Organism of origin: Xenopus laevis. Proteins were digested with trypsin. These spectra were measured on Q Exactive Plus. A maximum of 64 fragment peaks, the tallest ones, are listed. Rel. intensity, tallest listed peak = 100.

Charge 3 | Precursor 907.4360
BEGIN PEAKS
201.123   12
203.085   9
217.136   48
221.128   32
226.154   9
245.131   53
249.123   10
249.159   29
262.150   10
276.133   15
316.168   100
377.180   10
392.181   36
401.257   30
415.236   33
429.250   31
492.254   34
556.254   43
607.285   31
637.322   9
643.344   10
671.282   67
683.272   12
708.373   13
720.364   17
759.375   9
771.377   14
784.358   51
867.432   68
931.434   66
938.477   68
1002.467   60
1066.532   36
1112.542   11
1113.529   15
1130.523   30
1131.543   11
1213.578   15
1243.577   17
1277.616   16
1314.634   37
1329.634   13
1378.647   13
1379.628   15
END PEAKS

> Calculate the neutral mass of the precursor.
Taking the proton mass 1.00728 off the m/z and then multiplying by 3 gives 2719.286 Da.

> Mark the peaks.
201.123 = internal VT; 203.085 = internal MA; 217.136 = a_2; 221.128 = internal TF-CO; 245.131 = b_2; 249.123 = internal TF; 262.150 = y_2; 276.133 = internal FQ; 316.168 = b_3; 377.180 = internal TFQ; 401.257 = a_4; 415.236 = internal MAIV; 429.250 = b_4; 492.254 = y_4-CH4SO; 556.254 = y_4; 607.285 = y_5-CH4SO; 643.344 = b_6; 671.282 = y_5; 720.364 = y_6-CH4SO; 784.358 = y_6; 867.432 = y_7-CH4SO; 931.434 = y_7; 938.477 = y_8-CH4SO; 1002.467 = y_8; 1066.532 = y_9-CH4SO; 1112.542 = b_11; 1130.523 = y_9; 1243.577 = b_12; 1277.616 = y_10; 1378.647 = y_11

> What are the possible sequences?
IMAIVDPNNSGMVTFQAFIDFM(ox)SR
How sure: confident
Other possibilities: none

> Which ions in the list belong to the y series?
y2, y4, y5, y6, y7, y8, y9, y10 and y11.

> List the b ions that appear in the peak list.
b2, b3, b4, b6, b11 and b12.

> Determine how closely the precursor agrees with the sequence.
Against the calculated m/z of 907.4342, the error is +2.0 ppm.